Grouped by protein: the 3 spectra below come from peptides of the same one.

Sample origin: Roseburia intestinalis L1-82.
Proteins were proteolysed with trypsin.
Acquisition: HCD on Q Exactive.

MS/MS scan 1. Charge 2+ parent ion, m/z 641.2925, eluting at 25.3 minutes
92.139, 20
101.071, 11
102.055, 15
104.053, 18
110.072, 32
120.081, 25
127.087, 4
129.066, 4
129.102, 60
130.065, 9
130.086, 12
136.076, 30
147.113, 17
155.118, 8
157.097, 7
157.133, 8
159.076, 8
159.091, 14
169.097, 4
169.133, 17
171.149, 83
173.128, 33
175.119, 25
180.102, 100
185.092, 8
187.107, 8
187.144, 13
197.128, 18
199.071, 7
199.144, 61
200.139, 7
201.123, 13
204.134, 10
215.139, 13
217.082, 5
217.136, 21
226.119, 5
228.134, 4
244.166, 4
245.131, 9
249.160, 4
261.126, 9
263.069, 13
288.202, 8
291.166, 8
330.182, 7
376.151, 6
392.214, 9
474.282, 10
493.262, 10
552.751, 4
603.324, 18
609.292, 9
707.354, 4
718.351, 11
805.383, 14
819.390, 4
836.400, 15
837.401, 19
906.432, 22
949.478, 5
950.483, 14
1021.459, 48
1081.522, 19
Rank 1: LM[Oxidation]DTSDEWIR (99%)
Ion assignments:
  102.055 E immonium
  104.053 M immonium
  159.091 W immonium
  175.119 y1
  197.128 b2-CH4SO
  261.126 b2
  288.202 y2
  376.151 b3
  474.282 y3
  603.324 y4
  609.292 precursor-CH4SO 2+
  718.351 y5
  805.383 y6
  906.432 y7
  1021.459 y8
Probably mixed in: VVMIEDVTTSGK [z=2] - y1 147.113, b2 199.144, y2 204.134, y3 291.166, b3 330.182, y4 392.214, y5 493.262, y7 707.354, y8 836.400, y9 949.478

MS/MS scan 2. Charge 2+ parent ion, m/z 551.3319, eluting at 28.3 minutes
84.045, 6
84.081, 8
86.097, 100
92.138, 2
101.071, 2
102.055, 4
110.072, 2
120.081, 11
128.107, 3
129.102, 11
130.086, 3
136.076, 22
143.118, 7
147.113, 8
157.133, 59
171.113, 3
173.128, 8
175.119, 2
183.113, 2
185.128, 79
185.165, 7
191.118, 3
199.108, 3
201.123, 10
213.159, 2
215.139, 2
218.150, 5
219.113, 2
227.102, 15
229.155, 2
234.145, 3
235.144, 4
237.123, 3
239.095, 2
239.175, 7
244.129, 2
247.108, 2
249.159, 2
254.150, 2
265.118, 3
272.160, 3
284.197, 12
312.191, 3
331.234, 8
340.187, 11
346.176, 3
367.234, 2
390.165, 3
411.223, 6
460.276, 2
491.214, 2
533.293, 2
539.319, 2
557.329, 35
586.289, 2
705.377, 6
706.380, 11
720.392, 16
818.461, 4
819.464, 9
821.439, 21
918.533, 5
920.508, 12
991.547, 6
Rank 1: ALVIGAETLSK (99%)
Ion assignments:
  84.045 E-H2O immonium
  84.081 K-NH3 immonium
  86.097 L/I immonium
  102.055 E immonium
  129.102 y1-H2O
  130.086 y1-NH3
  143.118 int IG-CO
  147.113 y1
  157.133 a2
  171.113 int IG
  173.128 int LS-CO
  183.113 int LS-H2O
  185.128 b2
  185.165 int LV-CO
  201.123 int LS
  213.159 int LV
  215.139 int TL
  234.145 y2
  284.197 b3
  705.377 y7
  818.461 y8

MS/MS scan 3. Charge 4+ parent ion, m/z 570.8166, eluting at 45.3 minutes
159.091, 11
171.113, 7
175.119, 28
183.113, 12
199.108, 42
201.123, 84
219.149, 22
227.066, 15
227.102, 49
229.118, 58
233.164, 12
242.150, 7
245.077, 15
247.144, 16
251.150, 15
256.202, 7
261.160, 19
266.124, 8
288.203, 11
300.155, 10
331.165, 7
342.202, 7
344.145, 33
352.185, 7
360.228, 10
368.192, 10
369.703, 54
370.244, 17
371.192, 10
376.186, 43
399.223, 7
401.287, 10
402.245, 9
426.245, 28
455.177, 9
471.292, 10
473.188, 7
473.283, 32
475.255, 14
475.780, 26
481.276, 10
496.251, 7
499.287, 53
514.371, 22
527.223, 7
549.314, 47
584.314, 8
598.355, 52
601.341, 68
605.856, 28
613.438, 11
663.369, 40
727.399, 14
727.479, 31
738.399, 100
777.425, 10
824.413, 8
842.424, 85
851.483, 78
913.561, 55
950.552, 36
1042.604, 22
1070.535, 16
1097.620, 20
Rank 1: KAGLEVEDIDLFVLHQANLR (99%)
Ion assignments:
  171.113 int GL
  175.119 y1
  183.113 b2-NH3
  201.123 int EV-CO
  219.149 int FV-CO
  227.066 int ED-H2O
  229.118 int EV
  233.164 int LF-CO
  242.150 int AGL
  245.077 int ED
  247.144 int FV
  251.150 int LH
  261.160 int LF
  266.124 int HQ
  288.203 y2
  300.155 int GLE
  342.202 int LEV
  344.145 int VED
  360.228 int LFV
  369.703 y6 2+
  370.244 b4
  371.192 int AGLE
  376.186 int DLF
  399.223 int GLEV
  402.245 y3
  426.245 y7 2+
  471.292 a5
  473.188 int EVED
  473.283 y4
  475.255 int DLFV
  475.780 y8 2+
  481.276 b5-H2O
  499.287 b5
  549.314 y9 2+
  584.314 y5-NH3
  598.355 b6
  601.341 y5
  605.856 y10 2+
  663.369 y11 2+
  727.399 b7
  738.399 y6
  777.425 y13 2+
  824.413 b8-H2O
  842.424 b8
  851.483 y7
  950.552 y8
  1070.535 b10
  1097.620 y9

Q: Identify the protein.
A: Beta-ketoacyl-[acyl-carrier-protein] synthase III (fabHA, C7G5K6).

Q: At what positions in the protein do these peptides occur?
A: LMDTSDEWIR (25-34), ALVIGAETLSK (133-143), KAGLEVEDIDLFVLHQANLR (247-266).

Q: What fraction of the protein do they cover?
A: 41 of 334 residues, which is 12%.